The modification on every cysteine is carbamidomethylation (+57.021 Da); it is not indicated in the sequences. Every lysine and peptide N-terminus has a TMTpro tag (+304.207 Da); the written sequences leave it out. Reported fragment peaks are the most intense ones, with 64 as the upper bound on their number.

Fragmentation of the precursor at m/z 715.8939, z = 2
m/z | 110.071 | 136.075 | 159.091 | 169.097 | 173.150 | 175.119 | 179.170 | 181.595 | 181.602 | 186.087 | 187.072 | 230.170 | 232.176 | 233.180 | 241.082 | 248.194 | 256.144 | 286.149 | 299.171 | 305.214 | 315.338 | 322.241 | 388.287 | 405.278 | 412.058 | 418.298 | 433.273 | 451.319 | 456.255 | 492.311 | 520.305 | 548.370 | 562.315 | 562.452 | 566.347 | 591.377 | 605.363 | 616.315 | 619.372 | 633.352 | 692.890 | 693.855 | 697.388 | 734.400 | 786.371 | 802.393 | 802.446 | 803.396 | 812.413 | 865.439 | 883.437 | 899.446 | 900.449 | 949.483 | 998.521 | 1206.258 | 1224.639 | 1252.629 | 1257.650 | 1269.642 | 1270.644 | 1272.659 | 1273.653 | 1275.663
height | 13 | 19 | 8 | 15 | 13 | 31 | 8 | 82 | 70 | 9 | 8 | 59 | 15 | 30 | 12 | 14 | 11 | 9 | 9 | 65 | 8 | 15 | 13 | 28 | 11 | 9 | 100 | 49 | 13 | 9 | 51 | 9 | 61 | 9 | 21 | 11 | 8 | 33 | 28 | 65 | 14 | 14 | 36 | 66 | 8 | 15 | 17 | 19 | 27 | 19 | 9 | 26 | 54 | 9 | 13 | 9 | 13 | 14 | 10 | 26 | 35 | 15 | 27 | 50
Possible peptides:
1) QSVDMS(fo)K, 0.90
Modifications: formylation on S6
Elemental formula: C48[13C]14H105N11[15N]4O20S
Precursor mass error: +0.0 ppm
Bonds covered: 6 of 6
Source protein: Adrenodoxin, mitochondrial (Fdx1, P46656)
Location: 180-186
Taxon: Mus musculus
What each peak is: 305.214 whole tag, 405.278 a1, 433.273 b1, 451.319 y1, 492.311 a2, 520.305 b2, 566.347 y2, 591.377 a3, 619.372 b3, 697.388 y3, 734.400 b4, 812.413 y4, 865.439 b5, 998.521 y6

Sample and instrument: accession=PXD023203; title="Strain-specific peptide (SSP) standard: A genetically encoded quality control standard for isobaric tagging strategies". Source species: Mus musculus. The sample: material: liver; mixed channels: liver from 8 mouse strains (129S1/SvImJ, A/J, C57BL/6J, CAST/EiJ, NOD/ShiLtJ, NZO/HlLtJ, PWK/PhJ, WSB/EiJ). Enzymatic digestion was performed using trypsin. The fragmentation method was HCD, and the measurements were made on Orbitrap Eclipse.